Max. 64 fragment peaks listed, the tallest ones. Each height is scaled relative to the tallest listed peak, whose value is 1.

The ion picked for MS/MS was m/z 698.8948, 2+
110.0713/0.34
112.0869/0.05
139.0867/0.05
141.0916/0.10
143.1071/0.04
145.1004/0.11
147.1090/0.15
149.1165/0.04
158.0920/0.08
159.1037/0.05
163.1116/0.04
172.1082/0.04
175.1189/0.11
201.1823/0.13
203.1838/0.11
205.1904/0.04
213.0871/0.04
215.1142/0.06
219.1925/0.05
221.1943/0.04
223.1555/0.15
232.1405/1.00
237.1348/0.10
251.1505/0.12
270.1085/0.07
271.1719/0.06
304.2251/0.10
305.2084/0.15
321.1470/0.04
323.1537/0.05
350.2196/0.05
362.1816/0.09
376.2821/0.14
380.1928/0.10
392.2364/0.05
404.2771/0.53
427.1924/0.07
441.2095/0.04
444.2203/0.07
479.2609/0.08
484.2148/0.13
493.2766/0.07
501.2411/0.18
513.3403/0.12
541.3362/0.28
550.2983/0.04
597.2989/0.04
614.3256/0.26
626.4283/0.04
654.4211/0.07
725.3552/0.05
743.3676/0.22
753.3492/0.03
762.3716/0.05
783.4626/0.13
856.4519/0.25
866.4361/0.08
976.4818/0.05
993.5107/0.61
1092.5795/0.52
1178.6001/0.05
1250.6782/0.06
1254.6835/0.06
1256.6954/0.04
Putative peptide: (itraq8)-VHIEIGPDGR
Confidence: 99%
Modifications: an iTRAQ 8-plex tag on the N-terminus
Molecular formula: C54[13C]7H101N18[15N]O18
Share of listed intensity explained: 68%
Cleavages seen: 8 of 9
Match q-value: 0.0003
Order not shown by the fragments: P7-D8
Fragment annotation: 232.1405: y2; 993.5107: y9; 404.2771: b1; 110.0713: imm(H); 541.3362: b2; 614.3256: y6; 856.4519: y8; 743.3676: y7; 501.2411: y5; 223.1555: HI-CO internal; 376.2821: a1; 783.4626: b4; 484.2148: y5-NH3; 251.1505: HI internal; 513.3403: a2; 175.1189: y1; 380.1928: HIE internal; 362.1816: HIE-H2O internal; 158.0920: y1-NH3; 270.1085: GPD internal; 654.4211: b3; 493.2766: HIEI internal; 427.1924: y4-NH3; 444.2203: y4; 215.1142: y2-NH3; 725.3552: y7-H2O; 976.4818: y9-NH3; 112.0869: imm(R-NH3); 597.2989: y6-NH3; 213.0871: PD internal; 626.4283: a3

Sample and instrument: Taxonomy: Capra hircus. For digestion, trypsin was used. Acquisition was done on Q Exactive HF.